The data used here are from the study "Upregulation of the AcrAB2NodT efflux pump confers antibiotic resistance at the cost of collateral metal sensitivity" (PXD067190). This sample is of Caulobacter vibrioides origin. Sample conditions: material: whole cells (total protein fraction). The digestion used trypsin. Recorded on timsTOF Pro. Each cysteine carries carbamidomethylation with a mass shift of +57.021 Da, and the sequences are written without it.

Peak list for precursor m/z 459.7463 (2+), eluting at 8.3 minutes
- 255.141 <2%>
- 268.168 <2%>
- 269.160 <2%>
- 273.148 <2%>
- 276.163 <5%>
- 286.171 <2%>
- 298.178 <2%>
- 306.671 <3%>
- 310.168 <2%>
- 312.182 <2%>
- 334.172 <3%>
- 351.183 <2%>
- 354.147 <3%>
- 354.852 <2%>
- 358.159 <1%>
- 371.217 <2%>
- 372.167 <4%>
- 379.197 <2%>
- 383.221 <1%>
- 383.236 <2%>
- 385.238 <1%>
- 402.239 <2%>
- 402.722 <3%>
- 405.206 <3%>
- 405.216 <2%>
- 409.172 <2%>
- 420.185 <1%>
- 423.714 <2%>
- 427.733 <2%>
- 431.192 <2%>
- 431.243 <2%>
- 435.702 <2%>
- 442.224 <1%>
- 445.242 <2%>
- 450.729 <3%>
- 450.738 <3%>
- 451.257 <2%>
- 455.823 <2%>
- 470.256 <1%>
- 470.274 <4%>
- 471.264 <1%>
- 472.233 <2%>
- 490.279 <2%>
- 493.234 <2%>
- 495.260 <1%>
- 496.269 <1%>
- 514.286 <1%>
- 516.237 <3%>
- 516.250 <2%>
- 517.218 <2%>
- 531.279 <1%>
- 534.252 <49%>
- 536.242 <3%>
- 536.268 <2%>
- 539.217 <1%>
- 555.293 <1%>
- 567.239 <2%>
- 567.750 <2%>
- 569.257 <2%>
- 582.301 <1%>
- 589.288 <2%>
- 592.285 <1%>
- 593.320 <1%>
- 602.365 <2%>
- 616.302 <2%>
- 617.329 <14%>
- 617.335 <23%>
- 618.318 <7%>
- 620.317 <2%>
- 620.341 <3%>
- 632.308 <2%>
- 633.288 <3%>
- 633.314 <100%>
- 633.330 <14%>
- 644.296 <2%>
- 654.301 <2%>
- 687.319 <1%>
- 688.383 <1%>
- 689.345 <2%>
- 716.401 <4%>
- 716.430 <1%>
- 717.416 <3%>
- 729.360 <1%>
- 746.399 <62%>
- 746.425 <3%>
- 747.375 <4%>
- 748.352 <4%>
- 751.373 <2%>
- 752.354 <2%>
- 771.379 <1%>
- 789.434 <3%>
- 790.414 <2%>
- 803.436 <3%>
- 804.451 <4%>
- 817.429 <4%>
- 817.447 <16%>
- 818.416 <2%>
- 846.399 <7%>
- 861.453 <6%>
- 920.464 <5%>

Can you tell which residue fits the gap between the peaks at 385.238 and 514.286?
The residue matching the gap of 129.048 is glutamate (E), residue mass 129.043.

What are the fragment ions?
268.168 is b3-H2O, 276.163 is y2, 286.171 is b3, 358.159 is int. VEE, 385.238 is b4, 405.206 is y3, 450.738 is p-H2O++, 496.269 is b5-H2O, 514.286 is b5, 516.237 is y4-H2O, 517.218 is y4-NH3, 534.252 is y4, 616.302 is y5-NH3, 633.314 is y5, 729.360 is y6-NH3, 746.399 is y6, 817.447 is y7

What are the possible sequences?
TAIVEETR
ID confidence: 99%

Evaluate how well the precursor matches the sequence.
Calculated m/z: 459.7482; error: -4.1 ppm.

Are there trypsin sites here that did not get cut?
None.

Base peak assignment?
That peak, m/z 633.314, is y5: the last 5 residues (VEETR), charge 1+.